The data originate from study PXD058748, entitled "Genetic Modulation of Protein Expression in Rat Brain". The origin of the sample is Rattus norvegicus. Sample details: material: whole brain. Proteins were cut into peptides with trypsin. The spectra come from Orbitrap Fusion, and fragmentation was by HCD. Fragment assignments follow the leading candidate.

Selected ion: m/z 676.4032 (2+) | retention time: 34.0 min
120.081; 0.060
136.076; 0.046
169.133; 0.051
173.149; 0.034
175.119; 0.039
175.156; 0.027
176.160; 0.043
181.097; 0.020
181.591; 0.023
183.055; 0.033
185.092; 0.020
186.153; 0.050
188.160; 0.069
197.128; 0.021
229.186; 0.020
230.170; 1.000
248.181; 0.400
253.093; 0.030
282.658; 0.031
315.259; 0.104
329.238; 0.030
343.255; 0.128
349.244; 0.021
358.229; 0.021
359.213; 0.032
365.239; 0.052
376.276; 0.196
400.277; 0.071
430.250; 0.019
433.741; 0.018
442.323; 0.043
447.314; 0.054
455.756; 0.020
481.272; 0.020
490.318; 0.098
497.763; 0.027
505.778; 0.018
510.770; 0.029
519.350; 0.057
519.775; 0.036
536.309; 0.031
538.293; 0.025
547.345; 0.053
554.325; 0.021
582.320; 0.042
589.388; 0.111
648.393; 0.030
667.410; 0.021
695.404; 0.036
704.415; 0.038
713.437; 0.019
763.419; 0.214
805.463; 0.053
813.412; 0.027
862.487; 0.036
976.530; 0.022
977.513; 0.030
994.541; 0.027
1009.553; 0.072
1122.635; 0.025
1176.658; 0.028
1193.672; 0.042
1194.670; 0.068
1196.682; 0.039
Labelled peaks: 376.276 y1 | 490.318 y2 | 589.388 y3 | 704.415 y4 | 805.463 y5 | 1009.553 y7 | 343.255 b1 | 400.277 b2 | 547.345 b3 | 648.393 b4 | 763.419 b5 | 862.487 b6 | 976.530 b7 | 315.259 a1 | 519.350 a3 | 120.081 immonium F | 230.170 whole tag
Interpretation: [TMT6plex]-LGFTDVNK[TMT6plex], 99%
Mods: a TMT 6/10/11-plex tag on the N-terminus and a TMT 6/10/11-plex tag on K8 | Formula: C56[13C]8H104N12[15N]2O17 | Monoisotopic mass: 1350.7913 Da | Share of listed intensity explained: 56% | Bond coverage: 7 of 7 | From protein: Transmembrane 9 superfamily member 4 (Tm9sf4, Q4KLL4) | Neutral mass: 1350.792 Da | Order not shown by the fragments: none